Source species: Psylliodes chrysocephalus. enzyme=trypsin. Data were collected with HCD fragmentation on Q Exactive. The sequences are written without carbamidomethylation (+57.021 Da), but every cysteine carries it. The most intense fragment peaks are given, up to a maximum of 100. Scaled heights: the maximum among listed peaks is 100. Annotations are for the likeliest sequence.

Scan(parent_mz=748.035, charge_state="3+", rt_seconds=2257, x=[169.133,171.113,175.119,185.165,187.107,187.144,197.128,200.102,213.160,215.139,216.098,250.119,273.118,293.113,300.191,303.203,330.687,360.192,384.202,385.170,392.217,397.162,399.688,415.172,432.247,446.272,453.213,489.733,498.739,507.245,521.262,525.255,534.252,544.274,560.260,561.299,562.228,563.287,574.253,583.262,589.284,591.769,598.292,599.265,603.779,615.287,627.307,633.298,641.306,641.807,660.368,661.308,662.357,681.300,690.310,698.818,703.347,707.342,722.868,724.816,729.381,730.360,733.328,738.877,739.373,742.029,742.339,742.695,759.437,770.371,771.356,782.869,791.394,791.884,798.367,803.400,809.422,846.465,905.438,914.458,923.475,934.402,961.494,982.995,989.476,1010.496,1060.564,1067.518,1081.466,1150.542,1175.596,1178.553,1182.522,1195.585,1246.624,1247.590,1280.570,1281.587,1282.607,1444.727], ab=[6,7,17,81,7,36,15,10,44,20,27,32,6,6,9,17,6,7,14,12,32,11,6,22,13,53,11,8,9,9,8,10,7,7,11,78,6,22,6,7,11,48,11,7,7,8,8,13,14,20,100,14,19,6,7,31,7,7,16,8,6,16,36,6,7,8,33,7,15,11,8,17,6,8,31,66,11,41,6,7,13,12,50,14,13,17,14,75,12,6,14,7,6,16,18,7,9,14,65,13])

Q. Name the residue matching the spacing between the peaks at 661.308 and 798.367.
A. Peak-to-peak difference 137.059; matches histidine (H), residue mass 137.059.

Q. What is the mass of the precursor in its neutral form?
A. Taking the proton mass 1.00728 off the m/z and then multiplying by 3 gives 2241.083 Da.

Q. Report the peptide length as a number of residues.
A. Peptide length = 20 residues.

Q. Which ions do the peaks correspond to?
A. 175.119 y1 +R, 446.272 y4 +GTI, 561.299 y5 +N[+0.9840], 660.368 y6 +V, 330.687 y6²⁺, 759.437 y7 +V, 846.465 y8 +S, 961.494 y9 +D, 1060.564 y10 +V, 1175.596 y11 +D, 1246.624 y12 +A, 1444.727 y14 +PT, 722.868 y14²⁺, 791.394 y15²⁺ +H, 914.458 y17²⁺ +FV, 982.995 y18²⁺ +H, 415.172 b3 +NYH, 661.308 b5 +FV, 798.367 b6 +H, 399.688 b6²⁺, 498.739 b8²⁺ +PT, 534.252 b9²⁺ +A, 1182.522 b10 +D, 591.769 b10²⁺, 641.306 b11²⁺ +V, 698.818 b12²⁺ +D, 742.339 b13²⁺ +S, 544.274 y5-NH3, 397.162 b3-H2O, 489.733 b8-H2O²⁺, 525.255 b9-H2O²⁺, 583.262 b10-NH3²⁺, 690.310 b12-NH3²⁺, 733.328 b13-H2O²⁺, 782.869 b14-H2O²⁺, 250.119 a2, 770.371 a6, 742.029 precursor-H2O³⁺, 187.107 internal SV, 187.144 internal TI-CO, 197.128 internal TI-H2O, 215.139 internal TI, 384.202 internal HFV, 385.170 internal PTAD, 521.262 internal HFVH, 599.265 internal PTADVD, 641.807 b11²⁺ M+1

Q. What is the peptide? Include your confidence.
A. NYHFVHPTADVDSVVN[+0.9840]GTIR (high)

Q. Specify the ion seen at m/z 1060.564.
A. m/z 1060.564: y10, the last 10 residues (VDSVVNGTIR), charge 1+.

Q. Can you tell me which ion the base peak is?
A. m/z 660.368 represents y6, namely the last 6 residues (VNGTIR), charge 1+.

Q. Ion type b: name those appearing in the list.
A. b3, b5, b6, b8, b9, b10, b11, b12 and b13.

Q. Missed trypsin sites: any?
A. Zero missed sites.